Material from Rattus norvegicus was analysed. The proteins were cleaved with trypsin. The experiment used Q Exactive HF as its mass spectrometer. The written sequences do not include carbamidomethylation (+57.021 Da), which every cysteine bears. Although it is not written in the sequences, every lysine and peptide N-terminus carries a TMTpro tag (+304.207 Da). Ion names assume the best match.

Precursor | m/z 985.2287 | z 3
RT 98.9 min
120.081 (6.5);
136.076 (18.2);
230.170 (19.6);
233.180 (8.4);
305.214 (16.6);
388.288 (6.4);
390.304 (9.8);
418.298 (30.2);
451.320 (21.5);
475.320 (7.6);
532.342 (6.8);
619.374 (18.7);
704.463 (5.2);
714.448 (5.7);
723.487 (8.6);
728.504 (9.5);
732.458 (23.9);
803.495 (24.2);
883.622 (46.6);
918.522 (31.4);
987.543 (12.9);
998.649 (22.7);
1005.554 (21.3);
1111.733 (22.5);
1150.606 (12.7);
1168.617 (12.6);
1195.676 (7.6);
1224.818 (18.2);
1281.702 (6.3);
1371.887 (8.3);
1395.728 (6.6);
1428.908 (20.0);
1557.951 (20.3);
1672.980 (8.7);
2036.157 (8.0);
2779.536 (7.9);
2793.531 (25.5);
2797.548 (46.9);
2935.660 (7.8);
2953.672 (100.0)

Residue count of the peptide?
Peptide length = 19 residues.

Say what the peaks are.
451.32 (y1 +K) | 883.62 (y2 +K) | 998.65 (y3 +D) | 1111.73 (y4 +L) | 1224.82 (y5 +L) | 1371.89 (y6 +F) | 1428.91 (y7 +G) | 1557.95 (y8 +E) | 1672.98 (y9 +D) | 2036.16 (y12 +SYL) | 418.30 (b1 +L) | 475.32 (b2 +G) | 532.34 (b3 +G) | 619.37 (b4 +S) | 732.46 (b5 +L) | 803.50 (b6 +A) | 918.52 (b7 +D) | 1005.55 (b8 +S) | 1168.62 (b9 +Y) | 1281.70 (b10 +L) | 714.45 (b5-H2O) | 987.54 (b8-H2O) | 1150.61 (b9-H2O) | 390.30 (a1) | 704.46 (a5) | 2953.67 (parent) | 120.08 (imm F) | 136.08 (imm Y) | 305.21 (cleaved tag)

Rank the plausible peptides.
LGGSLADSYLDEGFLLDKK, firm